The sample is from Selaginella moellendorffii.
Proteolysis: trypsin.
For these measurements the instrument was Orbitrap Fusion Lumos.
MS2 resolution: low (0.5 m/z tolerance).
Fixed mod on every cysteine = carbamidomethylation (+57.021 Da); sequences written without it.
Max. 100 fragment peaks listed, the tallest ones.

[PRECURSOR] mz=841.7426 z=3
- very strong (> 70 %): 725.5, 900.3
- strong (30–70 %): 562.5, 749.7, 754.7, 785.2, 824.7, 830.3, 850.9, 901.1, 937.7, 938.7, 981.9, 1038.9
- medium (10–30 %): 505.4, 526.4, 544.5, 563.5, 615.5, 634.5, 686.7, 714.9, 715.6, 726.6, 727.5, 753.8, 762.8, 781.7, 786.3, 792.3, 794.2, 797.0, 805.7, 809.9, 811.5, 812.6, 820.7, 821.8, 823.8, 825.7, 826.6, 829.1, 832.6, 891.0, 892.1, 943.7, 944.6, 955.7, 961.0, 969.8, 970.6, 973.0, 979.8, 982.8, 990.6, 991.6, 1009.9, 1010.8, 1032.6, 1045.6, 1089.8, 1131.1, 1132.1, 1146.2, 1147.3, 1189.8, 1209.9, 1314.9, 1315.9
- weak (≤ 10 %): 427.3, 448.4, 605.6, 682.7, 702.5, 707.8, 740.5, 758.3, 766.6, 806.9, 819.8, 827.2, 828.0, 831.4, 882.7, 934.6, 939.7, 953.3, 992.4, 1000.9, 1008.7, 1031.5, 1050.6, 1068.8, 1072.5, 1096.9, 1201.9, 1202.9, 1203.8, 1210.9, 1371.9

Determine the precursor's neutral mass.
In daltons, 2522.206, from (m/z − 1.00728) × 3.

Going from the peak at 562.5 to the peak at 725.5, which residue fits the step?
Observed difference: 163.0. Matching residue: tyrosine (Y). Residue mass: 163.1.

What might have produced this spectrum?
{"EAEDVASQIEELGGSALVYGGDVSK": "99%"}

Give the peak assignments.
448.4,y4
505.4,y5 +G
562.5,y6 +G
725.5,y7 +Y
824.7,y8 +V
937.7,y9 +L
1008.7,y10 +A
605.6,y13++ +GGS
615.5,b6
702.5,b7 +S
686.7,b13++
794.2,b16++ +GSA
900.3,b18++ +LV
981.9,b19++ +Y
1038.9,b21++ +GG
427.3,b4-H2O
749.7,b15-H2O++
785.2,b16-H2O++
544.5,b5 or y6-H2O
563.5,y6 iso1
825.7,y8 iso1
938.7,y9 iso1

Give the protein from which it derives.
3-oxoacyl-[acyl-carrier-protein] reductase (SELMODRAFT_271709, D8SMD0), residues 107 to 131; number of other genes with the same peptide: 1.